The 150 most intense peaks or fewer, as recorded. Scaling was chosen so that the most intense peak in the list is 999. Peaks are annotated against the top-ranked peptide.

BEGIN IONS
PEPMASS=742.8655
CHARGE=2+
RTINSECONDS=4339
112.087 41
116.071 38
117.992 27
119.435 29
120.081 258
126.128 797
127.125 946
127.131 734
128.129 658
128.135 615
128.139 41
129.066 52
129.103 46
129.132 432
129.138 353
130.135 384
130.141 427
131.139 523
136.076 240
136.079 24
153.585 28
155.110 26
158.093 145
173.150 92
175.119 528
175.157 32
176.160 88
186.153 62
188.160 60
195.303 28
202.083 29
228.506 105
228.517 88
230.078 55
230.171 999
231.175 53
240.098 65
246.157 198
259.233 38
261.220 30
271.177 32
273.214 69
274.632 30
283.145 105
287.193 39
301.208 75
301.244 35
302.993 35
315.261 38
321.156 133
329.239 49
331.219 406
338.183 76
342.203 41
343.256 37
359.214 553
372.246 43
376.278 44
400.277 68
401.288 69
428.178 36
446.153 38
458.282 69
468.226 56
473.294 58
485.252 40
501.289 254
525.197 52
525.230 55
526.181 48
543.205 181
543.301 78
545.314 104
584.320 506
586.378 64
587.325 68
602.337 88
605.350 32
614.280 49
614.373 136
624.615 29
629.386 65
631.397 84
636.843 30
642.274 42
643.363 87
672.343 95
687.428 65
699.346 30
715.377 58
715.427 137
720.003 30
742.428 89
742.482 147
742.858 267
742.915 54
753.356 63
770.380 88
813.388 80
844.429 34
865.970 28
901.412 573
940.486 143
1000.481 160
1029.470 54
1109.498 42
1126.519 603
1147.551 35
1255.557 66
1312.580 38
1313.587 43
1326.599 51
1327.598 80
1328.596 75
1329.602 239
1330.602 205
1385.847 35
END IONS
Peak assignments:
R-17 immonium: 112.087
F immonium: 120.081
tag reporter: 126.128
tag reporter: 127.125
tag reporter: 127.131
tag reporter: 128.129
tag reporter: 128.135
tag reporter: 128.139
tag reporter: 129.132
tag reporter: 129.138
tag reporter: 130.135
tag reporter: 130.141
tag reporter: 131.139
Y immonium: 136.076
y1-17: 158.093
y1: 175.119
internal ND-28: 202.083
internal ND: 230.078
intact tag: 230.171
intact tag isotope: 231.175
y2-17: 321.156
a1: 331.219
y2: 338.183
b1: 359.214
internal PSEN: 428.178
internal SEND: 446.153
y3-17: 468.226
y3: 485.252
internal PSEND: 543.205
b3: 543.301
y4: 584.320
internal PSENDV: 642.274
b4: 672.343
y5: 699.346
y6: 813.388
b6: 901.412
b7: 1000.481
y8: 1029.470
y9-17: 1109.498
y9: 1126.519
b8: 1147.551
Match: [TMT6plex]-EPSENDVFYR, secure, 99%
PTMs: a TMT 6/10/11-plex tag on the N-terminus; Molecular formula: C63[13C]4H98N15[15N]O22; Bond coverage: 9 of 9; Organism: Saccharomyces cerevisiae; Precursor neutral mass: 1483.716 Da

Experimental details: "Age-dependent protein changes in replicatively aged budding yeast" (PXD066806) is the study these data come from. Species: Saccharomyces cerevisiae. Conditions of this sample: strain: BY4743 (diploid); material: isolated nuclei. The proteins had been digested by trypsin. The instrument in this experiment was Q Exactive.